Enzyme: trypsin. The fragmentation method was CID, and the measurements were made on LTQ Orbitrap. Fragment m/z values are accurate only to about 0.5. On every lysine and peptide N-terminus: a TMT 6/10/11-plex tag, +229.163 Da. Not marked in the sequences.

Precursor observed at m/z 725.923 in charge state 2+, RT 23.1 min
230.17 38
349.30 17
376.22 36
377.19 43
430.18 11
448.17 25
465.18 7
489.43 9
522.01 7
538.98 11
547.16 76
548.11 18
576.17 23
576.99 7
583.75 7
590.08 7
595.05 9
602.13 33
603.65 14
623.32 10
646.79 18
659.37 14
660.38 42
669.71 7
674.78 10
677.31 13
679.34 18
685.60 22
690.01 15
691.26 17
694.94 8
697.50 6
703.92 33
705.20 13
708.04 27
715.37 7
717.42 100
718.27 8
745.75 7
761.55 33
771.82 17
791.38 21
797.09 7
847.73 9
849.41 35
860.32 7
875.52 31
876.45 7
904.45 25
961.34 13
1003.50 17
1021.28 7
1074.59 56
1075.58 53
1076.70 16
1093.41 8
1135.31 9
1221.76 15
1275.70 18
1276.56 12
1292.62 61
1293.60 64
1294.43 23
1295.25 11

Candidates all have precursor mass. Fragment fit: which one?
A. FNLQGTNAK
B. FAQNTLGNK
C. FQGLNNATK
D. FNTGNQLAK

FAQNTLGNK, candidate B. Number of matched b and y ions: 5 for A, 15 for B, 5 for C and 5 for D.

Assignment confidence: confident
Annotation: y(1) +K at 376.22, y(3) +GN at 547.16, y(4) +L at 660.38, y(5) +T at 761.55, y(6) +N at 875.52, y(7) +Q at 1003.50, y(8) +A at 1074.59, b(1) +F at 377.19, b(2) +A at 448.17, b(3) +Q at 576.17, b(5) +NT at 791.38, b(6) +L at 904.45, b(7) +G at 961.34, b(2)-H2O at 430.18, a(1) at 349.30, y(3) isotope at 548.11, b(3) isotope at 576.99